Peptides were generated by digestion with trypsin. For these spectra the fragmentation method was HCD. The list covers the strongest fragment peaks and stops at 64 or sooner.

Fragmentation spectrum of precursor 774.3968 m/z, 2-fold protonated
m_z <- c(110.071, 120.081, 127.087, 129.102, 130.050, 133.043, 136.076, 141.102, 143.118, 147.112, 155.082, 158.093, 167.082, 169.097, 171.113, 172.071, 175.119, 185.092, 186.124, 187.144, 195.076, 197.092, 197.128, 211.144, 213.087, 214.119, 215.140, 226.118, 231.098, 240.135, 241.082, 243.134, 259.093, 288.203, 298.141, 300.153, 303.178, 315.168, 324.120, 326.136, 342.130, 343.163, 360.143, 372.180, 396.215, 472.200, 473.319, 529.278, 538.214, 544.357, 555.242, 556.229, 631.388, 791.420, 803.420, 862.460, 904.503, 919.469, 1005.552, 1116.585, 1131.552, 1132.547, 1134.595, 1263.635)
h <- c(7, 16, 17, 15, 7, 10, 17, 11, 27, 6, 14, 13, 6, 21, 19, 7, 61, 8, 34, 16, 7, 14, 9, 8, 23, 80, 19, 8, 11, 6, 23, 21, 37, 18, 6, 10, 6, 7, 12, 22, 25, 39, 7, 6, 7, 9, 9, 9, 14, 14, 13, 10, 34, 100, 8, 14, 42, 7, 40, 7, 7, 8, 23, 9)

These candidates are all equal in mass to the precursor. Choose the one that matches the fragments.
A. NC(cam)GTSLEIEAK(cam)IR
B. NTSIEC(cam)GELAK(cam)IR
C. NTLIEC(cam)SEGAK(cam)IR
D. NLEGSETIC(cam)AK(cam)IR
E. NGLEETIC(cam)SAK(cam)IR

Answer: E, NGLEETIC(cam)SAK(cam)IR.

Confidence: highly likely
Fragment ions: 133.043 is imm C(cam), 158.093 is y1-NH3, 172.071 is b2, 175.119 is y1, 288.203 is y2, 300.153 is GLE internal, 342.130 is EET-H2O internal, 360.143 is EET internal, 372.180 is LEE internal, 396.215 is y6++, 473.319 is y3, 544.357 is y4, 631.388 is y5, 791.420 is y6, 904.503 is y7, 1005.552 is y8, 1116.585 is y9-H2O, 1134.595 is y9, 1263.635 is y10